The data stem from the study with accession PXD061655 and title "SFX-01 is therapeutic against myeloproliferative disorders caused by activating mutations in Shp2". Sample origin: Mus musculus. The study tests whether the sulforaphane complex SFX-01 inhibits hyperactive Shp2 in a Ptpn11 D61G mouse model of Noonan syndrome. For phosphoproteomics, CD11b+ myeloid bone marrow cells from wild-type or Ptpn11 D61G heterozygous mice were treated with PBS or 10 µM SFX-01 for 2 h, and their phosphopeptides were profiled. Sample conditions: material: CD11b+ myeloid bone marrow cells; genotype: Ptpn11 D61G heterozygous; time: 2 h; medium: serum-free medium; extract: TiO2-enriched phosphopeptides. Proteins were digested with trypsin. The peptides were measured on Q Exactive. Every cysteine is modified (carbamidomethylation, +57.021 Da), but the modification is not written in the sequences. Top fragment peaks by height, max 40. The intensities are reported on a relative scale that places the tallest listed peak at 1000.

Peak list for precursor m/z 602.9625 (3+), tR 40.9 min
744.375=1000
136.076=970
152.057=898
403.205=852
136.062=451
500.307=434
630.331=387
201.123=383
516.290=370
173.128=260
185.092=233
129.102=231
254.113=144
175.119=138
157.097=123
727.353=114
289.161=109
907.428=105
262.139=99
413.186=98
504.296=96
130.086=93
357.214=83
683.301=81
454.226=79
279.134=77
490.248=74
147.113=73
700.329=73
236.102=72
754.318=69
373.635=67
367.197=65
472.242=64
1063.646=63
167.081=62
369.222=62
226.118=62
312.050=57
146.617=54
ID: ISPSSLSNNYNNINNR
Confidence: secure, 99%
Chemical formula: C74H119N25O28; Theoretical neutral mass: 1805.8656 Da; Protein's organism: Mus musculus; Observed mass: 1805.866 Da; Stretches of unproven order: I1-S2, P3-S5, L6-N9
Fragment ions: {"175.119": "y1", "289.161": "y2", "403.205": "y3", "516.290": "y4", "630.331": "y5", "744.375": "y6", "907.428": "y7", "454.226": "y7^2+", "201.123": "b2", "472.242": "b5", "727.353": "y6-NH3", "367.197": "b4-H2O", "173.128": "a2", "157.097": "internal SP-CO", "167.081": "internal SP-H2O", "185.092": "internal SP", "136.076": "imm. Y"}